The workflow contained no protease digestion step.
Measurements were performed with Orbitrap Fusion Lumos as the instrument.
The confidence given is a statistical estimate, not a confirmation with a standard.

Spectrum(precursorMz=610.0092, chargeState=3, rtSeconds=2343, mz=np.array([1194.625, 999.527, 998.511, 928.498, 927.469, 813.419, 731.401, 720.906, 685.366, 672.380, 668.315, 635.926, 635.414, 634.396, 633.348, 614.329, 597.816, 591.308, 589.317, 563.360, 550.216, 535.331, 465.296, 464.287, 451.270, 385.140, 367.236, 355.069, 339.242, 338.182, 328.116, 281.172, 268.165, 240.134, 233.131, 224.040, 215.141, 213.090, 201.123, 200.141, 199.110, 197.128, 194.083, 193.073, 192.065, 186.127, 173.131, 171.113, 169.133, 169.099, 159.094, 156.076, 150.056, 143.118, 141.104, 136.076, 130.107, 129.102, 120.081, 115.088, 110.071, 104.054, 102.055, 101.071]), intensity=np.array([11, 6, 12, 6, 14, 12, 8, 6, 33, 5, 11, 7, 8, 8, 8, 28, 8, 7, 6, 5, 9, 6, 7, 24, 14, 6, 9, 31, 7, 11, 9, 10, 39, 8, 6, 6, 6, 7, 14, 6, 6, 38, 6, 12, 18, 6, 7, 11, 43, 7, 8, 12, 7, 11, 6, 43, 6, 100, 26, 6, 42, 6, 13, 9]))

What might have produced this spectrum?
VAPVPVAPVANQAYIRY - 99%

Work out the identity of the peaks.
101.071 imm. Q
136.076 imm. Y
143.118 a2
171.113 b2
268.165 b3
338.182 y2
367.236 b4
451.270 y3
464.287 b5
563.360 b6
597.816 y10++
614.329 y4
634.396 b7
685.366 y5
731.401 y13++
813.419 y6
927.469 y7
998.511 y8
1194.625 y10